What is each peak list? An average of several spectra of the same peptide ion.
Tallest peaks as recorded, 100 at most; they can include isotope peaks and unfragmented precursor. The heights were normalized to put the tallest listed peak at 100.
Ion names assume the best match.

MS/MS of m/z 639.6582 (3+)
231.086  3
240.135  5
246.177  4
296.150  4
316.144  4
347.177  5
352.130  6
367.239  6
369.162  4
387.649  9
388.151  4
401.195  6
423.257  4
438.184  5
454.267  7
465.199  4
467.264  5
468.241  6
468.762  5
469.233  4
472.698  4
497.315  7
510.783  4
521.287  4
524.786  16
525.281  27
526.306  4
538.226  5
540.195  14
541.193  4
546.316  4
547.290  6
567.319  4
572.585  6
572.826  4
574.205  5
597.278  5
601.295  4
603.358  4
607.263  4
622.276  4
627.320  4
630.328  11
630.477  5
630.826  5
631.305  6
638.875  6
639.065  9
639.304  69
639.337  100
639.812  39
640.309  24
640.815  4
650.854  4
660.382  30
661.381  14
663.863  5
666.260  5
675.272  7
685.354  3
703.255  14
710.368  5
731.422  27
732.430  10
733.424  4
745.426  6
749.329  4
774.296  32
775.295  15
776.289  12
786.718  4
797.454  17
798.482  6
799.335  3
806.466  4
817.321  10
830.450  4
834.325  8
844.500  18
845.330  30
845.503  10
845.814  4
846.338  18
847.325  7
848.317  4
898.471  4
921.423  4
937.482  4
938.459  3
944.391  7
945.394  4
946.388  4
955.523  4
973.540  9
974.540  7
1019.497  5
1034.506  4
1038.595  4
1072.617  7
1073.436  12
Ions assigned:
y2	246.177
internal LDS	316.144
b6^2	352.130
b7^2	387.649
b7^2+i	388.151
internal DSVV	401.195
b9^2	472.698
b5	540.195
b5+i	541.193
y5	547.290
y6	660.382
y6+i	661.381
b6	703.255
y7	731.422
y7+i	732.430
y7+2i	733.424
b7	774.296
b7+i	775.295
b7+2i	776.289
y8	844.500
b8	845.330
y8+i	845.503
b8+i	846.338
b9	944.391
b9+i	945.394
b9+2i	946.388
y9-H2O	955.523
y9	973.540
y9+i	974.540
y10	1072.617
b10	1073.436
Proposed sequence: HDTDAYAAVELALDSVVK
Posterior probability: 99%
Modified residues: none; Elemental formula: C84H133N21O30; Share of listed intensity explained: 37%; Backbone bonds with an ion: 10 of 17

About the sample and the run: Sample source (organism): Zea mays. MS2 fragmentation method: CID.